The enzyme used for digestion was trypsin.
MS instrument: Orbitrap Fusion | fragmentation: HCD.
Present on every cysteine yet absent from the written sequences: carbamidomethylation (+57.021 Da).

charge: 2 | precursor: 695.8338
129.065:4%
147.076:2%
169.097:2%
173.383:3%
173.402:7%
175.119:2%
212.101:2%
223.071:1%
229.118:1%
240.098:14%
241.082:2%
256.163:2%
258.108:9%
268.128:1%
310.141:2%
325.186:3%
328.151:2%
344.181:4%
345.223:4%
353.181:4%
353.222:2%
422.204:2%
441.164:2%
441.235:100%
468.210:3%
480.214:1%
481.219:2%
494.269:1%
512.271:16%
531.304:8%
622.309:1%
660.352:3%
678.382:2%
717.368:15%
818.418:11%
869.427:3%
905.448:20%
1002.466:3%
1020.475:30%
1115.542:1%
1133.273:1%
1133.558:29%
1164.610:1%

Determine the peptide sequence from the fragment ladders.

The neutral mass of the precursor (m/z 695.8338, 2+) is 1389.653 Da.

The y ions, taken from the C-terminus, build up from water plus a proton (19.018):
y1 175.119: +156.101 = R
y3 345.223: +170.104 = a gap consistent with A + V, or G + L/I
y4 531.304: +186.081 = W
y5 660.352: +129.048 = E
y6 717.368: +57.016 = G
y7 818.418: +101.050 = T
y8 905.448: +87.030 = S
y9 1020.475: +115.027 = D
y10 1133.558: +113.083 = L/I
From the final y ion to the full peptide (MH+): 257.10 = a gap consistent with A + W, or C(+57.02) + P, or E + Q

From these steps alone: {257.10}LDSTGEW{170.104}R. L is written for L/I.

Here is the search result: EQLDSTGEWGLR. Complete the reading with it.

The gap of 257.10 is EQ, calculated 257.101.
The gap of 170.104 is GL, calculated 170.106.
The whole peptide comes to 1389.652 Da, against 1389.653 measured.

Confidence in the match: 99%
Peak labels:
175.119	y1
229.118	int(LD)
240.098	b2-H2O
241.082	b2-NH3
258.108	b2
345.223	y3
353.181	b3-H2O
468.210	b4-H2O
531.304	y4
622.309	y11-H2O²⁺
660.352	y5
717.368	y6
818.418	y7
905.448	y8
1002.466	y9-H2O
1020.475	y9
1115.542	y10-H2O
1133.558	y10